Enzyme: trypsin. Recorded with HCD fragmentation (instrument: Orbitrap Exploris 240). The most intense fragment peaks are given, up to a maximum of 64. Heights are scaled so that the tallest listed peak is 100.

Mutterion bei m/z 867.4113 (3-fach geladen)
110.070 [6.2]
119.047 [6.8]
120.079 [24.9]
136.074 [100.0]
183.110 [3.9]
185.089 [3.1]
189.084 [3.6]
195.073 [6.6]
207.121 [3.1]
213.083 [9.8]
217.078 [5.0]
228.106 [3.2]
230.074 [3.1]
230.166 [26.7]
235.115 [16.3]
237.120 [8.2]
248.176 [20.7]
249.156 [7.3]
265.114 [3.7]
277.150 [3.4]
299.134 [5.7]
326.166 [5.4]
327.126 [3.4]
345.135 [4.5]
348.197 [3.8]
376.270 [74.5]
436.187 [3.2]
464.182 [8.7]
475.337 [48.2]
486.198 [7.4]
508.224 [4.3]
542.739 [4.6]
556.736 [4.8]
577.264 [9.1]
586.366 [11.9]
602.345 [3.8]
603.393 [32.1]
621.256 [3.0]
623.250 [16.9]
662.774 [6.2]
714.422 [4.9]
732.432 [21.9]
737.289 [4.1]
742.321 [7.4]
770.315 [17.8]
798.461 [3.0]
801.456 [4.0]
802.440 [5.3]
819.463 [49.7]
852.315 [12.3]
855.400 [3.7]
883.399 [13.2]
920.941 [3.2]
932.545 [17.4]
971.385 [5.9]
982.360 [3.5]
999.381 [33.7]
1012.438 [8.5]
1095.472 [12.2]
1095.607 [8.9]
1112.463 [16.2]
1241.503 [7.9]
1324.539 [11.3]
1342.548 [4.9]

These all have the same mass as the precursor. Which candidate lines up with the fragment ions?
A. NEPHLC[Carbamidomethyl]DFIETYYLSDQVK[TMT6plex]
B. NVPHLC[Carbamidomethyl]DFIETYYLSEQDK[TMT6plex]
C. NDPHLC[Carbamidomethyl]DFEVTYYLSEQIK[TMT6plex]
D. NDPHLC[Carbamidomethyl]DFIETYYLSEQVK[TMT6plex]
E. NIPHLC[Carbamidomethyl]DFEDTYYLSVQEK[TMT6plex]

Best fit: D
Number of matched b and y ions: 3 for A, 2 for B, 8 for C, 19 for D and 8 for E.

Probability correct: 99%
Labelled peaks:
- 136.074: Imm-Y
- 376.270: y1
- 819.463: y5
- 475.337: y2
- 999.381: b8
- 603.393: y3
- 230.166: whole tag
- 120.079: Imm-F
- 732.432: y4
- 770.315: int PHLC[Carbamidomethyl]DF
- 932.545: y6
- 623.250: int PHLC[Carbamidomethyl]D
- 235.115: int PH
- 1112.463: b9
- 852.315: b7
- 586.366: y3-NH3
- 1324.539: b11-H2O
- 213.083: int DP
- 577.264: b5
- 1095.607: y7
- 464.182: b4
- 237.120: int TY-CO
- 1241.503: b10
- 249.156: int YL-CO
- 662.774: b11-H2O^2
- 110.070: Imm-H
- 971.385: a8
- 802.440: y5-NH3
- 217.078: int SE
- 714.422: y4-H2O
- 1342.548: b11
- 556.736: b9^2
- 345.135: int SEQ
- 508.224: int PHLC[Carbamidomethyl]
- 737.289: b6
- 801.456: y5-H2O
- 348.197: int PHL
- 265.114: int TY
- 189.084: int SE-CO
- 982.360: b8-NH3
- 277.150: int YL
- 327.126: b3
- 436.187: a4
- 185.089: int DP-CO
- 230.074: b2
- 207.121: int PH-CO
- 621.256: b10^2